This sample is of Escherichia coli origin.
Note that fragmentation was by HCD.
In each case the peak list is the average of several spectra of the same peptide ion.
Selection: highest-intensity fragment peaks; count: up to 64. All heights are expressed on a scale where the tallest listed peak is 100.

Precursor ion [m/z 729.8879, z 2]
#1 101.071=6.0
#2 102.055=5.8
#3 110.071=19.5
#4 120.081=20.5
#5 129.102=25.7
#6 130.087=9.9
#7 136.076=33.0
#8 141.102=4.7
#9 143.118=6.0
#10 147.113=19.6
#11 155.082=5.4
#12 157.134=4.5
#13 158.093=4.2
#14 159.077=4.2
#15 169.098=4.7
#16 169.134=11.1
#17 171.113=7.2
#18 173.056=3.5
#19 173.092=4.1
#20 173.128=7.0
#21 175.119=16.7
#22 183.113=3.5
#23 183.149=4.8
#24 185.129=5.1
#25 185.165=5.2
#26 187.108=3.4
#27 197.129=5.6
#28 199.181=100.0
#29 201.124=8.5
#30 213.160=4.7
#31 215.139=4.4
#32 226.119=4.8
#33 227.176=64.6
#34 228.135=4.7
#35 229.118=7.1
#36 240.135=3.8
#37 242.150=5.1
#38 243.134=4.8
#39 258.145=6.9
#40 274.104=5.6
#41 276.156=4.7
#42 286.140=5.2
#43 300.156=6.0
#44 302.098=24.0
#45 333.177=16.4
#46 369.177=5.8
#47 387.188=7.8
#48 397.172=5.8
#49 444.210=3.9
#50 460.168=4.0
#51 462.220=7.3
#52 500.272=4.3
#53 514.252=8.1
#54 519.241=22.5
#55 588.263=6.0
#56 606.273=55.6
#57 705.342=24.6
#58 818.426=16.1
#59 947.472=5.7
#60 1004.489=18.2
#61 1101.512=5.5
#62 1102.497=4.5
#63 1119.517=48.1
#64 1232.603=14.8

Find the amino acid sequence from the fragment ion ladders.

Precursor neutral mass is 1457.761 Da (m/z 729.8879, charge state 2+).

y series, C-terminal residue first, counted from water plus a proton (19.018):
y1 147.113: +128.095 = K
y2 276.156: +129.043 = E
y3 333.177: +57.021 = G
y4 462.220: +129.043 = E
y5 519.241: +57.021 = G
y6 606.273: +87.032 = S
y7 705.342: +99.069 = V
y8 818.426: +113.084 = L/I
y9 947.472: +129.046 = E
y10 1004.489: +57.017 = G
y11 1119.517: +115.028 = a gap consistent with D
y12 1232.603: +113.086 = L/I
The gap from the last y ion to the whole peptide (MH+) is 226.17, which corresponds to a gap consistent with L/I + L/I

That gives <gap 226.17>L<gap 115.028>GELVSGEGEK; these steps do not settle the rest. L is written for L/I.

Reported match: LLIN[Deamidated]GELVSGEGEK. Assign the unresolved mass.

226.17 = LL (calculated 226.168)
115.028 = N[Deamidated] (calculated 115.027)
Total: 1457.761 Da calculated, 1457.761 Da from the precursor.

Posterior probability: 99%
Ion assignments: 102.055 is imm. E | 129.102 is y1-H2O | 130.087 is y1-NH3 | 147.113 is y1 | 169.098 is VS-H2O internal | 173.056 is N[Deamidated]G internal | 185.165 is LV-CO internal | 187.108 is VS internal | 199.181 is a2 | 201.124 is IN[Deamidated]-CO internal | 213.160 is LV internal | 215.139 is EL-CO internal | 227.176 is b2 | 229.118 is IN[Deamidated] internal | 243.134 is EL internal | 258.145 is y2-H2O | 274.104 is SGE internal | 276.156 is y2 | 286.140 is IN[Deamidated]G internal | 300.156 is GEL internal | 302.098 is N[Deamidated]GE internal | 333.177 is y3 | 444.210 is y4-H2O | 462.220 is y4 | 519.241 is y5 | 588.263 is y6-H2O | 606.273 is y6 | 705.342 is y7 | 818.426 is y8 | 947.472 is y9 | 1004.489 is y10 | 1101.512 is y11-H2O | 1102.497 is y11-NH3 | 1119.517 is y11 | 1232.603 is y12